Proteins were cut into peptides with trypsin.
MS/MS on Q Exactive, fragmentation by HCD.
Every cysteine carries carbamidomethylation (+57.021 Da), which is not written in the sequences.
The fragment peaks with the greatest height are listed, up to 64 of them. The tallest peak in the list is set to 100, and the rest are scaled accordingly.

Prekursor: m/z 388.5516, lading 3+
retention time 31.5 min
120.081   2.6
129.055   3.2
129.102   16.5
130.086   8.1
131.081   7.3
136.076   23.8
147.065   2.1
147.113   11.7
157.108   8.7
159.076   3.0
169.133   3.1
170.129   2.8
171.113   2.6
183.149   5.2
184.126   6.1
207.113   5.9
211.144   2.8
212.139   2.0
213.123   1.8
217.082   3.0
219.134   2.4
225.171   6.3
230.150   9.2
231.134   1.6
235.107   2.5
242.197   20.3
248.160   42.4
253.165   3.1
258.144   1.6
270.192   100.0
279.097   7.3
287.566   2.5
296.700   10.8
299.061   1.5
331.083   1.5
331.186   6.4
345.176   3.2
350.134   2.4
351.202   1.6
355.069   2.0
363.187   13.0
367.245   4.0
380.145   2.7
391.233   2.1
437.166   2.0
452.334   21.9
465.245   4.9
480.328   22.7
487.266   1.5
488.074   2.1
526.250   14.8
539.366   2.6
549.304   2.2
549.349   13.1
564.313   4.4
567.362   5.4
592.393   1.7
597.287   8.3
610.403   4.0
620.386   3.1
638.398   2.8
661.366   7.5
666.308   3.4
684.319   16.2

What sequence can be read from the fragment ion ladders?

The 3+ precursor ion, m/z 388.5516, has neutral mass 1162.633 Da.

y series, C-terminal end first, starting from the mass of water plus a proton (19.018):
y1 147.113: +128.095 = K
y2 248.160: +101.047 = T
y3 363.187: +115.027 = D
y4 526.250: +163.063 = Y
y5 597.287: +71.037 = A
y6 684.319: +87.032 = S
Spacing between the final y ion and MH+: 479.32 = an unassigned stretch

Beginning at a proton (1.007), read the b ions from the N-terminus:
b2 270.192: +269.185 = a gap that could be L/I + R
b3 367.245: +97.053 = P
b4 480.328: +113.083 = L/I
b5 567.362: +87.034 = S
b6 638.398: +71.036 = A

The steps fix [269.185 Da]PLSAYDTK, where a mass stands for residues that they leave open. Each L may be isoleucine.

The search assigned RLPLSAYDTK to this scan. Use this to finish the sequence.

RL accounts for the 269.185 gap (calc. 269.185).
Total: 1162.635 Da calculated, 1162.633 Da from the precursor.

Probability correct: 99%
Identified fragments: 129.102 -> y1-H2O | 130.086 -> y1-NH3 | 131.081 -> internal SA-CO | 136.076 -> Y immonium | 147.113 -> y1 | 159.076 -> internal SA | 183.149 -> internal LP-CO | 184.126 -> b3 2+ | 207.113 -> internal AY-CO | 211.144 -> internal LP | 217.082 -> internal DT | 230.150 -> y2-H2O | 231.134 -> y2-NH3 | 235.107 -> internal AY | 242.197 -> a2 | 248.160 -> y2 | 253.165 -> b2-NH3 | 270.192 -> b2 | 279.097 -> internal YD | 345.176 -> y3-H2O | 350.134 -> internal AYD | 363.187 -> y3 | 367.245 -> b3 | 380.145 -> internal YDT | 437.166 -> internal SAYD | 452.334 -> a4 | 480.328 -> b4 | 526.250 -> y4 | 539.366 -> a5 | 549.349 -> b5-H2O | 567.362 -> b5 | 597.287 -> y5 | 610.403 -> a6 | 620.386 -> b6-H2O | 638.398 -> b6 | 666.308 -> y6-H2O | 684.319 -> y6